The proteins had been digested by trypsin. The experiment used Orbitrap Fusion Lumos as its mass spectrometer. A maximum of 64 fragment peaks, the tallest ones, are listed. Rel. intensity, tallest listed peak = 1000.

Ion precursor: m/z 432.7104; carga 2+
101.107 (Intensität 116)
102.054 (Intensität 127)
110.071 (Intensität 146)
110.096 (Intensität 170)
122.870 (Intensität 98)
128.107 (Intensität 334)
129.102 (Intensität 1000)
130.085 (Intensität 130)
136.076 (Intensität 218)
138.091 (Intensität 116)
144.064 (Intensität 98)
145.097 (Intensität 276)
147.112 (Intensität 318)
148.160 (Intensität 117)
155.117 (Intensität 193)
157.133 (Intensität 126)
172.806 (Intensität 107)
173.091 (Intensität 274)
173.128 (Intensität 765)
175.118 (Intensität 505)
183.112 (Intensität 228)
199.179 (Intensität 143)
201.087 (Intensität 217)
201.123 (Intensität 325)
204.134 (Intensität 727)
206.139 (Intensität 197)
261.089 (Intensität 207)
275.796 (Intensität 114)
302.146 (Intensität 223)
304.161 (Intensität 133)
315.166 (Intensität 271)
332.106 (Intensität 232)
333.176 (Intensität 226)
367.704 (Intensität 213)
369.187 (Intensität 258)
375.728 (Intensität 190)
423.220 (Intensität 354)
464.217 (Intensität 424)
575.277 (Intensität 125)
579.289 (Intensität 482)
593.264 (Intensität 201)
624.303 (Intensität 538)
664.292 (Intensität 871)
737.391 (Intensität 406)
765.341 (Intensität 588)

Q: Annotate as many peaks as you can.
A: 147.112 is y1 +K | 204.134 is y2 +G | 333.176 is y3 +E | 464.217 is y4 +M | 593.264 is y5 +E | 664.292 is y6 +A | 765.341 is y7 +T | 201.123 is b2 +VT | 129.102 is y1-H2O | 130.085 is y1-NH3 | 315.166 is y3-H2O | 183.112 is b2-H2O | 173.128 is a2 | 101.107 is immonium K | 102.054 is immonium E

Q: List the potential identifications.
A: VTAEMEGK
How sure: 99%

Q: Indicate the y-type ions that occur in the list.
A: y1, y2, y3, y4, y5, y6 and y7.

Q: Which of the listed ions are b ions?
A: b2.

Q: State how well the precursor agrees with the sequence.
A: The error is +0.4 ppm relative to the theoretical m/z of 432.7102.